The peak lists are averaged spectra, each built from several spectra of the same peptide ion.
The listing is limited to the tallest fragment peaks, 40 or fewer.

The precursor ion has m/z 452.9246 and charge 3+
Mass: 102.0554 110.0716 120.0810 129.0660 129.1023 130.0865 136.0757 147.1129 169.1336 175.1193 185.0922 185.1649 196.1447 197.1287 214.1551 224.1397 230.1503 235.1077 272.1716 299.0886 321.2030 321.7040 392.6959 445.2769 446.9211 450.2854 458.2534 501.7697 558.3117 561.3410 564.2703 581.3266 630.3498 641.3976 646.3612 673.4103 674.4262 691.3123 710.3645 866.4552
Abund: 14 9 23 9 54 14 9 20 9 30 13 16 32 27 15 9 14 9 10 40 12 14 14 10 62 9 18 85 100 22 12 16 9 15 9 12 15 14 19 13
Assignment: QILSVNERLER
Conf.: 90%
Alternative assignments: none found
Theoretical neutral mass: 1355.7521 Da; Intensity explained: 39%; Bonds covered: 4 of 10; Stretches of unproven order: Q1-I2, V5-E10
Marked peaks: 102.0554 = imm(E); 175.1193 = y(1); 214.1551 = a(2); 224.1397 = b(2)-18; 446.9211 = precursor-18^3; 458.2534 = y(7)^2; 501.7697 = y(8)^2; 558.3117 = y(9)^2

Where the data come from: The sample was obtained from Escherichia coli. Fragmented using HCD.